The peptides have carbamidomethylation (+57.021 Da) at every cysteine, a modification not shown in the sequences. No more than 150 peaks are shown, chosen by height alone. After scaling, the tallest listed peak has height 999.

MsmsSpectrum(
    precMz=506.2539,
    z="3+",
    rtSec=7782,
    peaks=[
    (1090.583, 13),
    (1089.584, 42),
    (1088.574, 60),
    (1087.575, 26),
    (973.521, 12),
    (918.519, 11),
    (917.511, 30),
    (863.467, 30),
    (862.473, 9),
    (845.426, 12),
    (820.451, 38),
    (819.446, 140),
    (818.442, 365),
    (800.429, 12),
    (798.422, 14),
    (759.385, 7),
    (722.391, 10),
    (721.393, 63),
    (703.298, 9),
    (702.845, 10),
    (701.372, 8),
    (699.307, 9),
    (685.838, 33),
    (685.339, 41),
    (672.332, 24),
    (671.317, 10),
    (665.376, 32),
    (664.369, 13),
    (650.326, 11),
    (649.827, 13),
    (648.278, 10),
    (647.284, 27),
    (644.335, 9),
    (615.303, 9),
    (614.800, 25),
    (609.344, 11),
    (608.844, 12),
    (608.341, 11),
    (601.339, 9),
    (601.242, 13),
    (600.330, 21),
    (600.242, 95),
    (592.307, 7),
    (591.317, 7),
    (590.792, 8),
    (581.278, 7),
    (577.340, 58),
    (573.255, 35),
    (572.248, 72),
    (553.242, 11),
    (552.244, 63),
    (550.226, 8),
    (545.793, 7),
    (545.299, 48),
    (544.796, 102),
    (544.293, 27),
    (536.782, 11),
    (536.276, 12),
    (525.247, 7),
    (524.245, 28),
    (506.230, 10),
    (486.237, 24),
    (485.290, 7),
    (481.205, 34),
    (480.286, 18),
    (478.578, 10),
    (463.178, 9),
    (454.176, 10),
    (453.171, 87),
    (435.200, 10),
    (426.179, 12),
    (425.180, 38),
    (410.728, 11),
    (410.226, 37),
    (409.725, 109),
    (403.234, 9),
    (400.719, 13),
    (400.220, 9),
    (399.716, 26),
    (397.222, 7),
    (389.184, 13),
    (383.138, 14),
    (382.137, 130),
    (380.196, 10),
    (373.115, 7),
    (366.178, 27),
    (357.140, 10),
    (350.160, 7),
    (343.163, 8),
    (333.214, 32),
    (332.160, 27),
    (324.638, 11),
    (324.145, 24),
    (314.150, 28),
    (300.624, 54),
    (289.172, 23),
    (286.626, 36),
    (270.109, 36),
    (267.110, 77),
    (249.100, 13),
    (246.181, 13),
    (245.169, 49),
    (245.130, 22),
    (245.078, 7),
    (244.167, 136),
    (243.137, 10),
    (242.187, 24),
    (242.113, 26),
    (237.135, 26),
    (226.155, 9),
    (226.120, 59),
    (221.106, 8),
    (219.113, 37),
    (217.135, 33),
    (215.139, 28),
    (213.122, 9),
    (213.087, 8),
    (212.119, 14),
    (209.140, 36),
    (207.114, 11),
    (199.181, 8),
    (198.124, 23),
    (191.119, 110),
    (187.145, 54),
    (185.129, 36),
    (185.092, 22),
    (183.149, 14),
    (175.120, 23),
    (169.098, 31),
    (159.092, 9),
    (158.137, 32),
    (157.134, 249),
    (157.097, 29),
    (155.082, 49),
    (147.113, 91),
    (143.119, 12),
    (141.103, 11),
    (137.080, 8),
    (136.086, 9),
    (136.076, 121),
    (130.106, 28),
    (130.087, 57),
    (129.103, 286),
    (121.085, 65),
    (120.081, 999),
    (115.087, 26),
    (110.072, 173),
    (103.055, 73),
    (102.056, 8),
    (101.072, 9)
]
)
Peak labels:
ion	m/z
y1	147.113
y2	246.181
y3	333.214
y4	480.286
y5	577.340
y5++	289.172
y6	664.369
y7	721.393
y8	818.442
y8++	409.725
y9	917.511
y11++	592.307
y12++	649.827
y13++	685.339
b2	219.113
b4	463.178
b5	600.242
b5++	300.624
b6	699.307
b6++	350.160
y1-H2O	129.103
y1-NH3	130.087
y8-H2O	800.429
a2	191.119
a5	572.248
a6	671.317
internal PG	155.082
internal SP-CO	157.097
internal SP	185.092
internal HV-CO	209.140
internal PF-CO	217.135
internal HV	237.135
internal PGS	242.113
internal DQ(deam)	245.078
internal PF	245.130
internal Q(deam)H	267.110
internal SPF-H2O	314.150
internal SPF	332.160
internal Q(deam)HV	366.178
internal DQ(deam)H	382.137
internal GSPF	389.184
internal ADQ(deam)H	453.171
internal DQ(deam)HV	481.205
internal PGSPF	486.237
immonium H	110.072
immonium F	120.081
immonium F isotope	121.085
y1-H2O isotope	130.106
internal DQ(deam)H isotope	383.138
y8++ isotope	410.226
y8++ 2nd isotope	410.728
internal ADQ(deam)H isotope	454.176
a5 isotope	573.255
b5 isotope	601.242
y12++ isotope	650.326
y13++ isotope	685.838
y7 isotope	722.391
y8 isotope	819.446
y8 2nd isotope	820.451
y9 isotope	918.519
Hits: {"FADQ(deam)HVPGSPFSVK": "99%"}
Modifications: deamidation on Q4
Chemical formula: C70H101N17O21
Precursor error: +2.7 ppm
Share of listed intensity explained: 64%
Bond coverage: 13 of 13
Protein: Filamin-A (FLNA, P21333)
Stretches of unproven order: none

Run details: The sample was prepared from Homo sapiens. Sample conditions: material: cells; extract: HLA class I bound peptides (immunoprecipitation); fraction: SCX fraction 2. The data were collected using HCD fragmentation.